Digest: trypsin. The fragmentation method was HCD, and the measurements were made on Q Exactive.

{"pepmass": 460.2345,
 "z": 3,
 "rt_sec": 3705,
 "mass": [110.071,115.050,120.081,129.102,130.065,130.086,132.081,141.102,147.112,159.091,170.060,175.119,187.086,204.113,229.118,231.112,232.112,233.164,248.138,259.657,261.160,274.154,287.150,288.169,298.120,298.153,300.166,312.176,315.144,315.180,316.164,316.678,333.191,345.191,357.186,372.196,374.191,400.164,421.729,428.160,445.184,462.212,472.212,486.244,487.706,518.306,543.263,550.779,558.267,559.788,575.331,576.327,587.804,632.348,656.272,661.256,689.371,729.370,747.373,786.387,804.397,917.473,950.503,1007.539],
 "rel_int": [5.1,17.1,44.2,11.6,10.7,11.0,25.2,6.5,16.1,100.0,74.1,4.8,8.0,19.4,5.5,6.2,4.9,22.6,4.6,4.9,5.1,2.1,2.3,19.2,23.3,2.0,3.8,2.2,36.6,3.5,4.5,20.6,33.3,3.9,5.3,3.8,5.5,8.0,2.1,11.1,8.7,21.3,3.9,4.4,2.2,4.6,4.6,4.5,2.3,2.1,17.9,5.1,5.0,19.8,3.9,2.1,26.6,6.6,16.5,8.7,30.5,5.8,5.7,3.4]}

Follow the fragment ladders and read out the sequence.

The neutral mass calculated from the precursor m/z 460.2345 and charge 3+ is 1377.682 Da.

The y series goes from the C-terminus, and its starting value is water plus a proton (19.018):
y1 147.112: +128.094 = K
y2 333.191: +186.079 = W
y 575.331: +242.140 = a gap that could be E + L/I, or K + N
y 632.348: +57.017 = G
y 689.371: +57.023 = G
y 804.397: +115.026 = D
y 917.473: +113.076 = L/I
End of the y ladder to MH+: 461.22 = an unread stretch

The b ladder begins at 1.007 (a proton) and is read from the N-terminus:
b2 315.144: +314.137 = a gap that could be Q + W
b3 462.212: +147.068 = F

That gives <gap 314.137>FLDGG<gap 242.140>WK; these steps do not settle the rest. L stands for leucine or isoleucine, which have the same mass.

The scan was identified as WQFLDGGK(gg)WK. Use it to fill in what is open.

The gap of 314.137 is WQ, calculated 314.138.
The gap of 242.140 is K(gg), calculated 242.138.
Whole peptide: calculated 1377.683 Da, measured 1377.682.

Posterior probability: 99%
Annotation: 115.05 (int(GG)), 120.08 (imm. F), 129.10 (y1-H2O), 130.09 (y1-NH3), 147.11 (y1), 159.09 (imm. W), 229.12 (int(LD)), 233.16 (int(FL-CO)), 261.16 (int(FL)), 287.15 (a2), 288.17 (y3++), 298.12 (b2-NH3), 300.17 (int(GK(gg))), 315.14 (b2), 315.18 (y2-H2O), 316.16 (y2-NH3), 316.68 (y4++), 333.19 (y2), 345.19 (y5++), 357.19 (int(GGK(gg))), 445.18 (b3-NH3), 462.21 (b3), 472.21 (int(DGGK(gg))), 486.24 (int(GK(gg)W)), 543.26 (int(GGK(gg)W)), 558.27 (b4-NH3), 575.33 (y3), 587.80 (y9-H2O++), 632.35 (y4), 689.37 (y5), 786.39 (y6-H2O), 804.40 (y6), 917.47 (y7)